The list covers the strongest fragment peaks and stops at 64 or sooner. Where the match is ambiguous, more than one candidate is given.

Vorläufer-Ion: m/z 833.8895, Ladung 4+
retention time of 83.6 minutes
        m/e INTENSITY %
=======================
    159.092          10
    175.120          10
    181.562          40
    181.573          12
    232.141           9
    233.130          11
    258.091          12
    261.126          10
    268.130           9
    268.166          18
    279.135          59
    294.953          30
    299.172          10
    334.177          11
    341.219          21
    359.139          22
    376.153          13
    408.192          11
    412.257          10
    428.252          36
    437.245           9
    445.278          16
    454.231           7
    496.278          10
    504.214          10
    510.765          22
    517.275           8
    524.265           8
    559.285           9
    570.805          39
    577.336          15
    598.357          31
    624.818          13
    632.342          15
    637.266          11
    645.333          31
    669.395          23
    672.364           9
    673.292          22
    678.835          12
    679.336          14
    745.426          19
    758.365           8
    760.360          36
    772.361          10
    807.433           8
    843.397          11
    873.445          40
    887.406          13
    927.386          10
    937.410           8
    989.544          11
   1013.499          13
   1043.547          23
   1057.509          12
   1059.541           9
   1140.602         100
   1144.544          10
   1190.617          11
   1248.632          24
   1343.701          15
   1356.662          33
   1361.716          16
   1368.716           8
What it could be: {"AISDAM[Oxidation]FANPK[Acetyl]ADWGDDIPTTK[Acetyl]EAYWYR": 0.30, "another sequence or form": 0.70}
Observed mass: 3331.529 Da
Ions assigned:
159.092	imm. W
175.120	y1
524.265	y3
678.835	y10^2
679.336	y10^2 isotope
758.365	y5
887.406	y6
937.410	b9
1057.509	y7
1356.662	y10

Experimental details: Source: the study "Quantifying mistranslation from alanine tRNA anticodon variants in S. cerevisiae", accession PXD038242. Sample species: Saccharomyces cerevisiae. Sample conditions: material: cells; medium: medium lacking leucine and uracil. Peptides were produced with trypsin as the protease. MS/MS on Orbitrap Eclipse, fragmentation by HCD.